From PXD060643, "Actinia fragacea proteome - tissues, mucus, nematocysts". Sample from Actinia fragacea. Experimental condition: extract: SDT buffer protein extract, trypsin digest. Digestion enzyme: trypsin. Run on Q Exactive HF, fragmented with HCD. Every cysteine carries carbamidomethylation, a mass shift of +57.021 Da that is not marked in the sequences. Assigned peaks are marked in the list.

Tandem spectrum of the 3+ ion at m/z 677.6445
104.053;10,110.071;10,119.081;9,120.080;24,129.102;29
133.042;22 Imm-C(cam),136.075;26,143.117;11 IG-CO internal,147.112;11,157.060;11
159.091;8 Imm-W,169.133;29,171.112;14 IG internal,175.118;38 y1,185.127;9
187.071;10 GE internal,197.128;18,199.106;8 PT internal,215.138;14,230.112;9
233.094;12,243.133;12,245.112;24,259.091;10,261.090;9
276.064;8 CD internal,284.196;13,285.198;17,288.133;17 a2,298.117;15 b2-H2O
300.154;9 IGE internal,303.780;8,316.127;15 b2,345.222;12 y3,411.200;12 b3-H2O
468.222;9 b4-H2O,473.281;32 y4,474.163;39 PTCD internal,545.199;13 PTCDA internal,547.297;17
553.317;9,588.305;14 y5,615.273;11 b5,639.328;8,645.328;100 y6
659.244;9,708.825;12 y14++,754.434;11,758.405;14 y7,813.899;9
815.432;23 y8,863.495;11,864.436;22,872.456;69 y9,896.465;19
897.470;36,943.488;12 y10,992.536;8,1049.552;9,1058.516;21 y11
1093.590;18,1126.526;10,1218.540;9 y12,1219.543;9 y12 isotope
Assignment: EWIGEPTCDAGGLGDQAVR
ID confidence: very strong, 99%
Formula: C85H131N25O31S; Precursor mass error: -2.3 ppm; Matched intensity: 53%; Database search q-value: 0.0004